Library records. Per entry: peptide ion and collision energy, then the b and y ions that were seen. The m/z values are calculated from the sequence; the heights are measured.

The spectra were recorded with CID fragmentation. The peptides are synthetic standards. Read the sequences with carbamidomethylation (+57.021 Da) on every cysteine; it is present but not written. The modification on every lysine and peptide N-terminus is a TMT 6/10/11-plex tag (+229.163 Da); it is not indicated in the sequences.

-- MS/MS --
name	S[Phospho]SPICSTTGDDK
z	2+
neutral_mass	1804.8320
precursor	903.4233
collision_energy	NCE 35
# Mass Intensity Annotation
376.276 7 y1
397.169 2 b1
491.303 7 y2
663.351 2 y4
694.337 1 b4
764.399 2 y5
854.368 100 b5
865.446 2 y6
952.478 2 y7
1112.509 2 y8
1315.544 5 b10
1322.646 5 y10
1409.678 4 y11
1430.571 4 b11

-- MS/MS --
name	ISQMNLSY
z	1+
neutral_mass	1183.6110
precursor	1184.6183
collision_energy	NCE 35
# Mass Intensity Annotation
343.254 5 b1
430.286 7 b2
558.345 21 b3
689.385 24 b4
803.428 83 b5
842.371 3 y7
916.512 100 b6
1003.544 90 b7

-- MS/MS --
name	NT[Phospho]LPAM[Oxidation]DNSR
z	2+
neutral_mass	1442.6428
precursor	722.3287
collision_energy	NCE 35
# Mass Intensity Annotation
344.213 6 b1
376.194 26 y3
491.221 4 y4
525.227 29 b2
638.311 11 b3
709.293 2 y6
806.401 72 b5
919.430 100 y8
953.436 3 b6
1068.463 12 b7

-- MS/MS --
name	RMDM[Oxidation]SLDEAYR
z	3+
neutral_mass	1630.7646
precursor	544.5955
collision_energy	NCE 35
# Mass Intensity Annotation
175.119 7 y1
193.639 4 b1(2+)
259.160 1 b2(2+)
316.673 100 b3(2+)
338.182 2 y2
383.690 2 y6(2+)
386.271 3 b1
390.191 3 b4(2+)
409.219 19 y3
427.206 2 y7(2+)
433.707 2 b5(2+)
490.249 3 b6(2+)
500.724 9 y8(2+)
517.312 15 b2
538.262 19 y4
547.762 8 b7(2+)
558.237 2 y9(2+)
612.284 23 b8(2+)
623.758 1 y10(2+)
632.339 5 b3
647.802 19 b9(2+)
653.289 19 y5
729.334 13 b10(2+)
766.373 6 y6
853.405 7 y7
1000.440 13 y8

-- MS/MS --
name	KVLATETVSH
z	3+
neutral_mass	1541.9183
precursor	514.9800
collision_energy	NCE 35
# Mass Intensity Annotation
156.077 10 y1
243.109 10 y2
294.218 2 b1(2+)
342.177 1 y3
343.752 3 b2(2+)
400.294 4 b3(2+)
435.812 4 b4(2+)
443.225 2 y4
478.756 1 y9(2+)
486.336 4 b5(2+)
550.858 21 b6(2+)
587.428 4 b1
601.381 58 b7(2+)
650.916 41 b8(2+)
686.497 4 b2
694.432 100 b9(2+)

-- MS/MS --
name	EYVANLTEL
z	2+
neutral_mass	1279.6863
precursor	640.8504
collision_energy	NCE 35
# Mass Intensity Annotation
261.145 18 y2
362.192 36 y3
475.276 18 y4
589.319 27 y5
621.345 27 b3
660.356 9 y6
692.382 27 b4
806.425 27 b5
919.509 100 b6
1020.556 82 b7
1149.599 9 b8

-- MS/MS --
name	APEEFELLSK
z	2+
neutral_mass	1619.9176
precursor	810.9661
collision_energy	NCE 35
# Mass Intensity Annotation
301.207 38 b1
376.276 15 y1
398.260 1 b2
463.308 38 y2
527.303 14 b3
576.392 28 y3
656.345 24 b4
660.866 9 y9(2+)
689.476 30 y4
803.414 6 b5
818.518 9 y5
932.456 24 b6
965.587 25 y6
1045.540 20 b7
1094.630 19 y7
1158.624 23 b8
1223.672 2 y8
1245.656 6 b9
1320.725 100 y9

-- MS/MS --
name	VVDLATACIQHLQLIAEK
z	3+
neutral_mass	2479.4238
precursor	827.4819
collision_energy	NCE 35
# Mass Intensity Annotation
329.239 7 b1
376.276 31 y1
428.307 6 b2
505.318 32 y2
522.337 2 y7(2+)
543.334 35 b3
576.355 78 y3
654.896 3 y9(2+)
656.418 11 b4
689.440 77 y4
711.438 9 y10(2+)
719.390 2 b11(2+)
727.455 18 b5
775.932 37 b12(2+)
791.453 7 y11(2+)
802.524 50 y5
839.961 89 b13(2+)
877.495 5 y13(2+)
896.503 100 b14(2+)
899.540 12 b7
913.014 9 y14(2+)
930.582 68 y6
953.045 64 b15(2+)
969.556 36 y15(2+)
988.564 30 b16(2+)
1027.069 5 y16(2+)
1043.666 39 y7
1053.085 27 b17(2+)
1059.571 15 b8
1076.604 11 y17(2+)
1172.655 11 b9
1180.725 17 y8
1300.713 31 b10
1308.784 6 y9